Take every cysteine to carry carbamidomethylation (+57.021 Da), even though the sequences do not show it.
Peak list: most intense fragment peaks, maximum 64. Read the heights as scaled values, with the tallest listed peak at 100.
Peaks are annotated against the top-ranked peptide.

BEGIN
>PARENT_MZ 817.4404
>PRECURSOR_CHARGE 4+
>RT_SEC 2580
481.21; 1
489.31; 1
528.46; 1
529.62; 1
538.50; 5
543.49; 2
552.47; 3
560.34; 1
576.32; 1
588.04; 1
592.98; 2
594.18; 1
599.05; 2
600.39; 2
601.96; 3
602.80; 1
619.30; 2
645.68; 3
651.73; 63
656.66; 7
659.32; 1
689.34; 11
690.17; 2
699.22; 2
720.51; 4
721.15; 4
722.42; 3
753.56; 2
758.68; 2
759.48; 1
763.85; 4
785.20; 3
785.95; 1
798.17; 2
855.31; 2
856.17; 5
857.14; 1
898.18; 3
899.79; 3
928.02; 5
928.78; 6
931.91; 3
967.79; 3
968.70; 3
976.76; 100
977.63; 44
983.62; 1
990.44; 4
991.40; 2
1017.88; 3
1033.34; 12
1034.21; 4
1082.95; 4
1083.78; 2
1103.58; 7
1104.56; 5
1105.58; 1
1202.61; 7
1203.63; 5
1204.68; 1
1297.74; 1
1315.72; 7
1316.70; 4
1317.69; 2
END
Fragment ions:
720.51: y14(2+)
856.17: y17(2+)
899.79: y18(2+)
928.02: y19(2+)
976.76: y20(2+)
651.73: y20(3+)
1033.34: y21(2+)
689.34: y21(3+)
990.44: b10
1103.58: b11
552.47: b11(2+)
1202.61: b12
601.96: b12(2+)
1315.72: b13
991.40: b10 iso1
1104.56: b11 iso1
1203.63: b12 iso1
1316.70: b13 iso1
Hits:
* SEEETKTAGGIVLPGSAAEKPNRGEVVAVGTGR (confidence 0.99)
Modifications: none | Formula: C137H232N42O50 | Monoisotopic mass: 3265.6902 Da | Precursor mass error: +12.9 ppm | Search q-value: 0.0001 | Residues the ladder does not order: S1-G10, A17-E19, K20-R33

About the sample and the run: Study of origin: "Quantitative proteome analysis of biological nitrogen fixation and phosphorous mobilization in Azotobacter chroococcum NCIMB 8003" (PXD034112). Sample details: organism: Azotobacter chroococcum; strain: NCIMB 8003; material: cells. The peptides come from proteins digested with trypsin. Measured on Orbitrap Fusion (CID). Low-resolution MS/MS; allow 0.5 m/z on fragment masses.